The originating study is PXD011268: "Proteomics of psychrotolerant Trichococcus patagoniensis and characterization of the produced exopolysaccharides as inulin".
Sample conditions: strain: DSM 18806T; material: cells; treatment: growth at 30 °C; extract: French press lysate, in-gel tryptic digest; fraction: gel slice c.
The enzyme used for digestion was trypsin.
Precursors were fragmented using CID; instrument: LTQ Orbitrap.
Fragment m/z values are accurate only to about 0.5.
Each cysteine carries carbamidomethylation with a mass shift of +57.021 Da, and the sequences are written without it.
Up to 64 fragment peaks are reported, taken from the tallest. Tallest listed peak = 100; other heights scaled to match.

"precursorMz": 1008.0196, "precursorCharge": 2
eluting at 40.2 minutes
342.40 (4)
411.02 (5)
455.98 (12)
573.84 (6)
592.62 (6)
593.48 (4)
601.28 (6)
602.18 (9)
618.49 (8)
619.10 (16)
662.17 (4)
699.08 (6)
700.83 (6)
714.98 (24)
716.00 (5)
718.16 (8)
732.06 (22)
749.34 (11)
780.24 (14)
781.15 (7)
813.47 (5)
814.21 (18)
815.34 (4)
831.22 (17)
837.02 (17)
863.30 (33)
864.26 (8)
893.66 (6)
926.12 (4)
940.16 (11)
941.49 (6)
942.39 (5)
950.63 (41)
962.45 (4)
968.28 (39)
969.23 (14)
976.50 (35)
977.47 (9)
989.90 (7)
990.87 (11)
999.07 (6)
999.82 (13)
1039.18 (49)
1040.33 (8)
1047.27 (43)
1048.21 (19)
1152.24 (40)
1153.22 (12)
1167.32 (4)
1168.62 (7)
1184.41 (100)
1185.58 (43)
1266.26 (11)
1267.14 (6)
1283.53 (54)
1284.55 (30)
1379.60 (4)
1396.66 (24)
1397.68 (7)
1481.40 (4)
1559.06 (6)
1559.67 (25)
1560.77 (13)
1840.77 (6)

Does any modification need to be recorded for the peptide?
No, none.

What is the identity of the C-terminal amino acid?
The residue is arginine (R).

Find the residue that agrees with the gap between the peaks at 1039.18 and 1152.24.
Subtraction gives 113.06, which matches the residue mass of leucine or isoleucine (L/I) (113.08).

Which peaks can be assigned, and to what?
662.17 [y6], 749.34 [y7 +S], 863.30 [y8 +N], 976.50 [y9 +I], 1047.27 [y10 +A], 1184.41 [y11 +H], 592.62 [y11²⁺], 1283.53 [y12 +V], 1396.66 [y13 +I], 1559.67 [y14 +Y], 780.24 [y14²⁺], 837.02 [y15²⁺ +I], 950.63 [y17²⁺ +NI], 455.98 [b4], 619.10 [b5 +Y], 831.22 [b7 +IV], 968.28 [b8 +H], 1039.18 [b9 +A], 1152.24 [b10 +I], 1481.40 [b14], 1840.77 [b17 +CQA], 1167.32 [y11-NH3], 1379.60 [y13-NH3], 941.49 [y17-H2O²⁺], 601.28 [b5-H2O], 602.18 [b5-NH3], 714.98 [b6-NH3], 814.21 [b7-NH3], 940.16 [a8], 732.06 [b6 or y7-NH3], 1266.26 [b11 or y12-NH3], 999.82 [parent-NH3²⁺], 716.00 [b6-NH3 iso1], 815.34 [b7-NH3 iso1], 864.26 [y8 iso1], 969.23 [b8 iso1], 977.47 [y9 iso1], 1040.33 [b9 iso1], 1048.21 [y10 iso1], 1153.22 [b10 iso1], 1185.58 [y11 iso1], 1284.55 [y12 iso1], 1397.68 [y13 iso1], 1560.77 [y14 iso1]

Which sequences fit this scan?
DNIIYIVHAINSGACQAR
Estimated confidence: 99%